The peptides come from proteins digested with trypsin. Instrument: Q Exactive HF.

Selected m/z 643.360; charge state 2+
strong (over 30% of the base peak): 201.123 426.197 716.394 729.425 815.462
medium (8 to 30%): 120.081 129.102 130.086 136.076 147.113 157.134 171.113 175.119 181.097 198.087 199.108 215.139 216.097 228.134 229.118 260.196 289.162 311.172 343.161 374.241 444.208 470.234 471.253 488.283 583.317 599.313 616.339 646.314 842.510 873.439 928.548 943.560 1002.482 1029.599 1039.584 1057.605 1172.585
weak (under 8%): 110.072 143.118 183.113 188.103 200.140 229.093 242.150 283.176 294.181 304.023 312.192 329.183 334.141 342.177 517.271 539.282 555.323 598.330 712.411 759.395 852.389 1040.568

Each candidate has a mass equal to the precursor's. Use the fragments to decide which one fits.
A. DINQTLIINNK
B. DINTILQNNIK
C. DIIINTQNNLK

Option B: DINTILQNNIK. The b and y ions that match come to 6 for A, 12 for B and 7 for C.

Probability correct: 99%
Fragment assignments:
| m/z | ion |
|---|---|
| 201.12 | a2 |
| 729.43 | y6 |
| 426.20 | b4-18 |
| 129.10 | y1-18 |
| 488.28 | y4 |
| 198.09 | NT-18 internal |
| 842.51 | y7 |
| 229.12 | b2 |
| 616.34 | y5 |
| 216.10 | NT internal |
| 444.21 | b4 |
| 599.31 | y5-17 |
| 147.11 | y1 |
| 470.23 | LQNN internal |
| 1057.61 | y9 |
| 343.16 | b3 |
| 374.24 | y3 |
| 311.17 | INT-18 internal |
| 943.56 | y8 |
| 1039.58 | y9-18 |
| 260.20 | y2 |
| 228.13 | IN internal |
| 471.25 | y4-17 |
| 215.14 | TI internal |
| 130.09 | y1-17 |
| 1040.57 | y9-17 |
| 229.09 | NN internal |
| 188.10 | NT-28 internal |
| 342.18 | NNI internal |
| 539.28 | b5-18 |
| 329.18 | INT internal |
| 200.14 | IN-28 internal |
| 242.15 | LQ internal |